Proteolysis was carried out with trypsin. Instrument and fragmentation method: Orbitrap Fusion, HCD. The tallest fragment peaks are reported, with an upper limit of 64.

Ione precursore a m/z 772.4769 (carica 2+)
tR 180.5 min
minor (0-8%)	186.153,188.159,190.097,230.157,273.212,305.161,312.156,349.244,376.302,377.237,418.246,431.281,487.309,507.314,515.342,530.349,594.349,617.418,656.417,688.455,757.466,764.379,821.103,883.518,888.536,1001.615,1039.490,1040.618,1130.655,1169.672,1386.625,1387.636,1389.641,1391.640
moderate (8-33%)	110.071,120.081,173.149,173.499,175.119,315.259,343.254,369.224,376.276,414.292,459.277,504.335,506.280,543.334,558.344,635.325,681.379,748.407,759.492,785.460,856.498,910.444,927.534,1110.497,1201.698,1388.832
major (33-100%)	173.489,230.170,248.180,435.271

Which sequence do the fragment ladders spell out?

For precursor m/z 772.4769 and charge 2+: neutral mass 1542.939 Da.

y ions: C-terminus first, starting mass water plus a proton (19.018):
y1 376.276: +357.258 = K(+229.16)
y2 504.335: +128.059 = Q
y3 617.418: +113.083 = L/I
y4 688.455: +71.037 = A
y5 759.492: +71.037 = A
y6 888.536: +129.044 = E
y7 1001.615: +113.079 = L/I
y8 1130.655: +129.040 = E
y9 1201.698: +71.043 = A
Last y -> MH+ (whole peptide): 342.25 = L/I with the terminal +229.16

Stepping through the b ions from the N-terminus, beginning from a proton (1.007):
b1 343.254: +342.247 = L/I with the terminal +229.16
b2 414.292: +71.038 = A
b3 543.334: +129.042 = E
b4 656.417: +113.083 = L/I
b5 785.460: +129.043 = E
b6 856.498: +71.038 = A
b7 927.534: +71.036 = A
b8 1040.618: +113.084 = L/I
Remainder from the last b ion to MH+ minus water: 485.32 = a gap consistent with K(+229.16) + Q

This spectrum was matched to [TMT6plex]-LAELEAALQK[TMT6plex], which has a computed mass of 1542.939 Da. These steps cannot tell L from I.

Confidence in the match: 99%
Peak assignments: {"cleaved tag": 230.170, "a1": 315.259, "b1": 343.254, "y1": 376.276, "b2": 414.292, "y2-NH3": 487.309, "y2": 504.335, "a3": 515.342, "b3": 543.334, "y3": 617.418, "b4": 656.417, "y4": 688.455, "a5": 757.466, "y5": 759.492, "b5": 785.460, "b6": 856.498, "y6": 888.536, "b7": 927.534, "y7": 1001.615, "b8": 1040.618, "y8": 1130.655, "y9": 1201.698}
Likely co-fragmented peptide: [TMT6plex]-FEELC[Carbamidomethyl]SDLFR, 2+, precursor 772.89. Ions: y1 175.119, y3 435.271, b2 506.280, b3 635.325, b4 748.407, y7 910.444, y8 1039.490, b7 1110.497